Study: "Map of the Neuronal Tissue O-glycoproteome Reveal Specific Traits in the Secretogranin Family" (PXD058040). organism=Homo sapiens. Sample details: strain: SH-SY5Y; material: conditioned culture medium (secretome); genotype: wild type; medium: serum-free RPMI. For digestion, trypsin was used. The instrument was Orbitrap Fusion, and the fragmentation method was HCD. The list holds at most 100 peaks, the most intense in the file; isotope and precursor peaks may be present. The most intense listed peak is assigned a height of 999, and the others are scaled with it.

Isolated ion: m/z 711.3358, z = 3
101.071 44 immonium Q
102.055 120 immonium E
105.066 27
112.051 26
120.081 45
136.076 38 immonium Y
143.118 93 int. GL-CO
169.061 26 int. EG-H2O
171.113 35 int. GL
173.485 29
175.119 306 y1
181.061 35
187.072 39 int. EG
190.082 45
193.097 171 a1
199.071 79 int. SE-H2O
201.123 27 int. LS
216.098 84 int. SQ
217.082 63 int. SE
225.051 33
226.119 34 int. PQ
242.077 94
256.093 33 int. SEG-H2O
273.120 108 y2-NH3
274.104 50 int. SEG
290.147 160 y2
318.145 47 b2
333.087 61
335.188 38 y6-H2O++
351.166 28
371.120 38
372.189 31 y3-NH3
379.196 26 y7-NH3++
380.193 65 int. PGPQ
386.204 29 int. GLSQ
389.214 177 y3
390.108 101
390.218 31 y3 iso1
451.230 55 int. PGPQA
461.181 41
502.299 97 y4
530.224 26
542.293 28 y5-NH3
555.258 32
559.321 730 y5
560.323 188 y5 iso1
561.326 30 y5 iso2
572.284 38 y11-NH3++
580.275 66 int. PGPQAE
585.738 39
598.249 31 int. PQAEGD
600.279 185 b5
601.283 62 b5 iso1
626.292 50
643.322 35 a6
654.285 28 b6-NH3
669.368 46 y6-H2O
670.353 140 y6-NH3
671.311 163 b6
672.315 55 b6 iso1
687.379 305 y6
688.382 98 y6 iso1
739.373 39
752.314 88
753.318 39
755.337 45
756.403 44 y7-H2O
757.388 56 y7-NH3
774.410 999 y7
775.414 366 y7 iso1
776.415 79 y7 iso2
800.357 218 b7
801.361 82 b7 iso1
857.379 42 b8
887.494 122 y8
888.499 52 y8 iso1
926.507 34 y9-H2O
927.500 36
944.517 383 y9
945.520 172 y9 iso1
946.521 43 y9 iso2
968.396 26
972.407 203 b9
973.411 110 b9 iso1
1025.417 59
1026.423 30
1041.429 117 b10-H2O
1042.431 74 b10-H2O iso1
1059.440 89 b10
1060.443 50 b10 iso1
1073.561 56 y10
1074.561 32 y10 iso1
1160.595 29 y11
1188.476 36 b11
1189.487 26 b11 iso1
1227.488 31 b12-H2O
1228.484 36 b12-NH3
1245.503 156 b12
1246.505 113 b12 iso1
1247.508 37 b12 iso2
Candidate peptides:
* [+57.0215]-YPGPQAEGDSEGLSQGLVDR 70%